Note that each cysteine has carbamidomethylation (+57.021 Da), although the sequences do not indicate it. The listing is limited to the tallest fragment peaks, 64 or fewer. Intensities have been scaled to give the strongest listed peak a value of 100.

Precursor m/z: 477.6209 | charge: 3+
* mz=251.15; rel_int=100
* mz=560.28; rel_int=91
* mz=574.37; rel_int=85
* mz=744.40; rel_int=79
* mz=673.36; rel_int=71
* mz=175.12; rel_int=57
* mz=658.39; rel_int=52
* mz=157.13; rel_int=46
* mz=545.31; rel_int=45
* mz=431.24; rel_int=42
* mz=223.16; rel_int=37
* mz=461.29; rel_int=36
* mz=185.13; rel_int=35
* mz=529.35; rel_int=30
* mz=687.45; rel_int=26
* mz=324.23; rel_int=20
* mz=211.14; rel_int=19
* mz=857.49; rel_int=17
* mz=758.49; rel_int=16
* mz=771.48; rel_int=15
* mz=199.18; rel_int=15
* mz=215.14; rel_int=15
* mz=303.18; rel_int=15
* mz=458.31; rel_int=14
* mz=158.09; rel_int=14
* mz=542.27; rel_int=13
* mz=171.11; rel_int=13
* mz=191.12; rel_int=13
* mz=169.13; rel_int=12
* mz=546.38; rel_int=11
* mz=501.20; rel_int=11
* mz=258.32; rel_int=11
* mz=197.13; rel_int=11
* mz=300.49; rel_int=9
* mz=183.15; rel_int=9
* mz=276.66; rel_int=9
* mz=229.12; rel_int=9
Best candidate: HLPLLLALEQQR (prob. 0.99)
PTMs: none | Formula: C65H111N19O17 | Precursor error: +0.2 ppm | Explained intensity: 74% | Backbone bonds with an ion: 9 of 11 | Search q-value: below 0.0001 | From protein: Transcriptional regulator, LysR family (Rmet_4033, Q1LG25) | Measured neutral mass: 1429.841 Da
Peak assignments:
  175.12 y(1)
  303.18 y(2)
  431.24 y(3)
  560.28 y(4)
  673.36 y(5)
  744.40 y(6)
  857.49 y(7)
  251.15 b(2)
  461.29 b(4)
  574.37 b(5)
  687.45 b(6)
  758.49 b(7)
  158.09 y(1)-NH3
  223.16 a(2)
  546.38 a(5)
  157.13 internal LA-CO
  183.15 internal LP-CO
  185.13 internal LA
  211.14 internal LP
  324.23 internal LPL

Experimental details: The analysed material came from Cupriavidus metallidurans CH34. Recorded for this sample: medium: Tris-buffered mineral salt medium with sodium gluconate. Proteins were proteolysed with trypsin. Recorded with HCD fragmentation (instrument: Orbitrap Exploris 480).